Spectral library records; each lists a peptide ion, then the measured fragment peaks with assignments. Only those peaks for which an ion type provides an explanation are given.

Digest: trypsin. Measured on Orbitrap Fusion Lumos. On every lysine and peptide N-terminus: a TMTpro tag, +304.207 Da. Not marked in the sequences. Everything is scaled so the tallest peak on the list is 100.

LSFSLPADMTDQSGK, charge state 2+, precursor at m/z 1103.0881
1354.665(100%) [y10 13C]
1353.663(73%) [y10]
1185.579(15%) [y8]
1135.636(16%) [b8]
1070.542(27%) [y7]
939.505(17%) [y6]
852.516(71%) [b5]
838.459(15%) [y5]
834.500(33%) [b5-H2O]
824.515(25%) [a5]
739.430(85%) [b4]
723.432(56%) [y4]
721.419(18%) [b4-H2O]
706.406(19%) [y4-NH3]
652.398(36%) [b3]
624.408(13%) [a3]
595.373(33%) [y3]
508.341(34%) [y2]
505.330(45%) [b2]
451.320(18%) [y1]
418.298(85%) [b1]
390.303(29%) [a1]
305.214(29%) [intact tag]
Match confidence: very strong, 99%